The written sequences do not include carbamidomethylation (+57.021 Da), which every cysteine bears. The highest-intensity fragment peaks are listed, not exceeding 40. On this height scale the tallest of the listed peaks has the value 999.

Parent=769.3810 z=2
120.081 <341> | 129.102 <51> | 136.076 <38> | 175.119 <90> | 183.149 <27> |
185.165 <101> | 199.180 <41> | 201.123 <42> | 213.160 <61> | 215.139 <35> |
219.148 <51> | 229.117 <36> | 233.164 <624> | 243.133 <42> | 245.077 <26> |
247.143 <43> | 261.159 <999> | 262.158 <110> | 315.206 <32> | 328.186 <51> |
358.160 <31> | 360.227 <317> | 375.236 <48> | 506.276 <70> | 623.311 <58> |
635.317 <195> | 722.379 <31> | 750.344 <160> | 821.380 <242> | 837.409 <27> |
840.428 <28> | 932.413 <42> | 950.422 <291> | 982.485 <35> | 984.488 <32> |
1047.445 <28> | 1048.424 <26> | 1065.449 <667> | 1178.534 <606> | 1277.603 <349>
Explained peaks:
| m/z | ion |
|---|---|
| 175.119 | y(1)+ |
| 375.236 | y(3)+ |
| 506.276 | y(4)+ |
| 635.317 | y(5)+ |
| 750.344 | y(6)+ |
| 821.380 | y(7)+ |
| 950.422 | y(8)+ |
| 1065.449 | y(9)+ |
| 1178.534 | y(10)+ |
| 1277.603 | y(11)+ |
| 261.159 | b(2)+ |
| 360.227 | b(3)+ |
| 932.413 | y(8)-H2O+ |
| 1047.445 | y(9)-H2O+ |
| 1048.424 | y(9)-NH3+ |
| 233.164 | a(2)+ |
| 185.165 | internal VL-CO |
| 201.123 | internal LS |
| 213.160 | internal VL |
| 219.148 | internal FV-CO |
| 229.117 | internal LD |
| 245.077 | internal DE |
| 247.143 | internal FV |
| 328.186 | internal VLD |
| 358.160 | internal LDE |
| 120.081 | imm F |
Candidate sequences: {"LFVLDEADEMLSR": "99%"}
Modified residues: none | Calculated mass: 1536.7494 Da | Matched intensity: 90% | Bonds covered: 10 of 12 | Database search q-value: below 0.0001 | Observed mass: 1536.747 Da | Residues the ladder does not order: L1-F2, L11-S12

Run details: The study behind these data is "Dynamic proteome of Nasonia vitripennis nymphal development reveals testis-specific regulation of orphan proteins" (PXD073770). The sample was prepared from Nasonia vitripennis. The proteins were cleaved with trypsin. Measured on Q Exactive HF.